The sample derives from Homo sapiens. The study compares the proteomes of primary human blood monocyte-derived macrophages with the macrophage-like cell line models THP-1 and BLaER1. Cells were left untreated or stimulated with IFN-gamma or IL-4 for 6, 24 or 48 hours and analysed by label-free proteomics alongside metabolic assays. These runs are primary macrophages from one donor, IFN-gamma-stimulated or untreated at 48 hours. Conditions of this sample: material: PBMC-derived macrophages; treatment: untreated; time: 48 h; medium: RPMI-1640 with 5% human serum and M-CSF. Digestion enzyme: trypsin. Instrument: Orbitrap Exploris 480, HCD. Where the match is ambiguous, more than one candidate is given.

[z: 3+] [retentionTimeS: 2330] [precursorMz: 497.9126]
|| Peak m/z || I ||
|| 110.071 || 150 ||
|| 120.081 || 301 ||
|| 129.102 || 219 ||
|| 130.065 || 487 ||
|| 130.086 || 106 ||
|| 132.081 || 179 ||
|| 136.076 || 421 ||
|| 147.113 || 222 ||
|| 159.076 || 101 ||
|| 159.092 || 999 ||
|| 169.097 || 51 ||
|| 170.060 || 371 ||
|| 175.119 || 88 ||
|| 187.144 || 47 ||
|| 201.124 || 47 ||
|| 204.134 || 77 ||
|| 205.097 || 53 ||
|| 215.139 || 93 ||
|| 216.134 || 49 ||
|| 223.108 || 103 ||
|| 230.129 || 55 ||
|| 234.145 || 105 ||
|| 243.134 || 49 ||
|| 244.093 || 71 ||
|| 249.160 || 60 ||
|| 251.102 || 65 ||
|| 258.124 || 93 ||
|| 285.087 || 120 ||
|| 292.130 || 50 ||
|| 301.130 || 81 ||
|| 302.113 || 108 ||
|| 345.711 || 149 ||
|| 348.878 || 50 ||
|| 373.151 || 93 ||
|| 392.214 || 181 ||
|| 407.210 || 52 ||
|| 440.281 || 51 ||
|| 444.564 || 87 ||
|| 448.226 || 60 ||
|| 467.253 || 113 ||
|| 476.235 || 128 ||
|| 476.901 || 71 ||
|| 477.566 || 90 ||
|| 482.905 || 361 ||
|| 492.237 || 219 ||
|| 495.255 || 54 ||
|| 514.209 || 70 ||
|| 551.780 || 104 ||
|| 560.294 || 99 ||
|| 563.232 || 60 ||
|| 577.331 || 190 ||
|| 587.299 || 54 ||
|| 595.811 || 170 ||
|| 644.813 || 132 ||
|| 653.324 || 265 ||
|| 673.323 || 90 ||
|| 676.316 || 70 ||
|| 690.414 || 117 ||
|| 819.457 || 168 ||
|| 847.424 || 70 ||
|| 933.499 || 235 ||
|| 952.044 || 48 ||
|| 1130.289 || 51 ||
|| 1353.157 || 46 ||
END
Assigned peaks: 129.102 -> y1-H2O, 130.086 -> y1-NH3, 147.113 -> y1, 159.076 -> int. GT, 159.092 -> W immonium, 215.139 -> int. EL-CO, 216.134 -> y2-H2O, 230.129 -> int. AW-CO, 234.145 -> y2, 243.134 -> int. EL, 244.093 -> int. NE, 258.124 -> int. AW, 301.130 -> int. WN, 302.113 -> b2, 345.711 -> y6^2+, 373.151 -> b3, 392.214 -> y4, 467.253 -> y8^2+, 492.237 -> prec-NH3^3+, 551.780 -> y9-NH3^2+, 560.294 -> y9^2+, 577.331 -> y5, 587.299 -> y10-NH3^2+, 595.811 -> y10^2+, 644.813 -> y11-NH3^2+, 653.324 -> y11^2+, 690.414 -> y6, 819.457 -> y7, 933.499 -> y8
Candidates:
- WDAWNELK[+57.0215]GTSK, 0.75
Precursor neutral mass: 1490.716 Da